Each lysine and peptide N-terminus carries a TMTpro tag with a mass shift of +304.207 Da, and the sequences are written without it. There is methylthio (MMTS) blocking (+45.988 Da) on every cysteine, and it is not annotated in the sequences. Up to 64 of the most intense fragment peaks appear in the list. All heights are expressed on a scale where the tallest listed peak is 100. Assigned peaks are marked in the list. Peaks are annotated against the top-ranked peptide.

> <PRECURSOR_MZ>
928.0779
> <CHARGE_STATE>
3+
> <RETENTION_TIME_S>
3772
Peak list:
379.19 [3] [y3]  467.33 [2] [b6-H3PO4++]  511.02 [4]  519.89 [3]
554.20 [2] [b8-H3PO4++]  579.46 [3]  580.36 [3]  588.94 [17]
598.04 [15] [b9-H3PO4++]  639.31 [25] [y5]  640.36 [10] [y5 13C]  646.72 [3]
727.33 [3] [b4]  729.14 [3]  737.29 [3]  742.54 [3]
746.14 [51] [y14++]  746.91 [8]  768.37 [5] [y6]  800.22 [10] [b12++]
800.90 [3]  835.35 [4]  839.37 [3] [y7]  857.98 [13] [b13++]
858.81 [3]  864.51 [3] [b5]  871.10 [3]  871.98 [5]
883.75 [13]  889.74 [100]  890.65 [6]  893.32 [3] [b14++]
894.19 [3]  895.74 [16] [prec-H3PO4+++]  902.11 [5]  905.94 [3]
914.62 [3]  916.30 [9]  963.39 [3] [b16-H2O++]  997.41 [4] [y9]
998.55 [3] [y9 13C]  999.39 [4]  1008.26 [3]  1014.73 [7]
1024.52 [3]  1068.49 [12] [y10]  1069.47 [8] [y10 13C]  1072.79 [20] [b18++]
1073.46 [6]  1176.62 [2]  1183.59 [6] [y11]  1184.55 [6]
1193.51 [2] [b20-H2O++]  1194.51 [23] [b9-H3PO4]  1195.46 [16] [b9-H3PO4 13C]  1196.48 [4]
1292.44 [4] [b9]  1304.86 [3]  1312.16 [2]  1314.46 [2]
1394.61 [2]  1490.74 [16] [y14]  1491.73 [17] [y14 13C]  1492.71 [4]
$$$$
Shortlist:
* TATCHS(ph)SSSPPIDAASAEPYGFR, low, 45%
* TATCHSS(ph)SSPPIDAASAEPYGFR, very low, 20%
* TATCHSSSS(ph)PPIDAASAEPYGFR, very low, 15%
* TATCHSSS(ph)SPPIDAASAEPYGFR, very low, 15%
The doubt is over which residue is modified.
Taxon: Homo sapiens

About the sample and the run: The sample originates from Homo sapiens. Conditions of this sample: strain: neuroblastoma cell line expressing inducible ALK-BirA*; material: cells; extract: streptavidin pull-down of biotinylated proteins. Proteolytic enzyme: trypsin. Mass spectrometer: Orbitrap Fusion Lumos. Fragmentation method: CID. Fragment tolerance: 0.5 m/z.